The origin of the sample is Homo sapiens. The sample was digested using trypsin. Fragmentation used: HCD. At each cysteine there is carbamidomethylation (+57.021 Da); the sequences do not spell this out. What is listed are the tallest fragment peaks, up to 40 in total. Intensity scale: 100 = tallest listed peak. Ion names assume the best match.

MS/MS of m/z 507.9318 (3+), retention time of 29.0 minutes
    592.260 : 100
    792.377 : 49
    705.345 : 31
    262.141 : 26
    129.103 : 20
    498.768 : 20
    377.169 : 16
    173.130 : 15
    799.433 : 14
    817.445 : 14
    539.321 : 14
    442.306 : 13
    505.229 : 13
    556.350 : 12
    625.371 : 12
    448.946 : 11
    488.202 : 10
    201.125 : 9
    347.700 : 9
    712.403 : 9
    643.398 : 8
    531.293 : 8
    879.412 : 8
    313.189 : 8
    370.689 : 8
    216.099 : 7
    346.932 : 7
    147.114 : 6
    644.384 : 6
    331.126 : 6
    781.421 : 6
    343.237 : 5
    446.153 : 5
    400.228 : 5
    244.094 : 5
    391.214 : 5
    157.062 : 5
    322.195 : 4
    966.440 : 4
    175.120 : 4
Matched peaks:
m/z 147.114: y1
m/z 262.141: y2
m/z 377.169: y3
m/z 505.229: y4
m/z 592.260: y5
m/z 705.345: y6
m/z 792.377: y7
m/z 879.412: y8
m/z 966.440: y9
m/z 343.237: b3
m/z 442.306: b4
m/z 556.350: b5
m/z 322.195: b6^2
m/z 817.445: b8
m/z 129.103: y1-18
m/z 488.202: y4-17
m/z 539.321: b5-17
m/z 625.371: b6-18
m/z 313.189: b6-18^2
m/z 712.403: b7-18
m/z 799.433: b8-18
m/z 173.130: int TV-28
m/z 201.125: int TV
m/z 216.099: int SQ
m/z 244.094: int QD
m/z 331.126: int SQD
m/z 446.153: int SQDD
ID: KITVNSSSLSQDDK
How sure: 99%
Cleavages seen: 11 of 13